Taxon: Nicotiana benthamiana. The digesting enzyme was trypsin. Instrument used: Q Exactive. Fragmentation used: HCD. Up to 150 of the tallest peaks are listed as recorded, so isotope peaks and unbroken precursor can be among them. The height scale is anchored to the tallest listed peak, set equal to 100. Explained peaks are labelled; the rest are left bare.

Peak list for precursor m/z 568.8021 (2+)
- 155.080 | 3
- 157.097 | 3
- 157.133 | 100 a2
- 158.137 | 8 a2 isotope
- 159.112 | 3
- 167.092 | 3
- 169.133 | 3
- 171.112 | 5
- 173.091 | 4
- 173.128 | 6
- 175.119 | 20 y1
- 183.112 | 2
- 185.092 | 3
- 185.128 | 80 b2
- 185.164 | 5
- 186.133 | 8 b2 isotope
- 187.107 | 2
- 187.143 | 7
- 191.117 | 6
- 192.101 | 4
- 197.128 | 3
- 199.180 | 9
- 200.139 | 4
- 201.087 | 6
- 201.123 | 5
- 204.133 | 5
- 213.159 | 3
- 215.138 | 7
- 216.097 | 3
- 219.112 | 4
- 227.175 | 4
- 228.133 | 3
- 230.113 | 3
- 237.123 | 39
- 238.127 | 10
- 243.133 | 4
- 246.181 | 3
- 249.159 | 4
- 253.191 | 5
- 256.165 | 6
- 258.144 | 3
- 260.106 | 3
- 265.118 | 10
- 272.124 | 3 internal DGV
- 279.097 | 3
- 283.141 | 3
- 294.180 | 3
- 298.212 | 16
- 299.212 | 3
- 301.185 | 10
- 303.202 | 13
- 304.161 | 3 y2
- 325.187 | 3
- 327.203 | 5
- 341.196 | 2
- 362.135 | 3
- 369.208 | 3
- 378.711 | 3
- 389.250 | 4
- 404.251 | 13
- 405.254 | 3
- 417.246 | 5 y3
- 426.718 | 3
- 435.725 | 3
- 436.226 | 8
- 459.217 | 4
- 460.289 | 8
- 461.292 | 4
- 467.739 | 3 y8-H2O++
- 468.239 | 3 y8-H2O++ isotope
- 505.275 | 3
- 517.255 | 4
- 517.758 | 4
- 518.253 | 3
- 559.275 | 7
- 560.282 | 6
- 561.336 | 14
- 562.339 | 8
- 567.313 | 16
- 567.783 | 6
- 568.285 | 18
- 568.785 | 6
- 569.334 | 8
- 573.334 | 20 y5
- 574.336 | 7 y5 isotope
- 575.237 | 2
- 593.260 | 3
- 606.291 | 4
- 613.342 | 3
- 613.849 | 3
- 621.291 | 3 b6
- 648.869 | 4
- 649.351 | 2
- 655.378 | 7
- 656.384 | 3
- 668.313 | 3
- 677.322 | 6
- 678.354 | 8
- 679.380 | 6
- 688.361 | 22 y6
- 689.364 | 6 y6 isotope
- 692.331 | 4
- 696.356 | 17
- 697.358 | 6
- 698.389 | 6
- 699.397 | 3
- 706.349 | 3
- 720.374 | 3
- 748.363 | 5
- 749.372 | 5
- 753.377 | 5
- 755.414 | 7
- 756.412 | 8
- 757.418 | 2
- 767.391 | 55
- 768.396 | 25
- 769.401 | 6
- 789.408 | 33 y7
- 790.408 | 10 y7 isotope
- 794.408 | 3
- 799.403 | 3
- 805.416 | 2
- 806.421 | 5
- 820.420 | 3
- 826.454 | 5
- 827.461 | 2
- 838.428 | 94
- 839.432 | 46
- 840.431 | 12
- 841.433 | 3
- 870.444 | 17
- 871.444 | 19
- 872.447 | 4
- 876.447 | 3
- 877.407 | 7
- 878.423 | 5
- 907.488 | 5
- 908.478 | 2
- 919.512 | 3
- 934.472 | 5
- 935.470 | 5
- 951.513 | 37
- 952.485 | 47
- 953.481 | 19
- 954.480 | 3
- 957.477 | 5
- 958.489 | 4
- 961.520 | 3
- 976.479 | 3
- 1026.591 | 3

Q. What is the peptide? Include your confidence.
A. ALYTDGVLER
Chance of being right: 99%
Probable co-eluting peptide: ALIAAEYTGVK, charge 2, m/z 568.32; its peaks: y2 246.181, b3 298.212, y3 303.202, y4 404.251, y5 567.313, y6 696.356, y7 767.391, y8 838.428, y9 951.513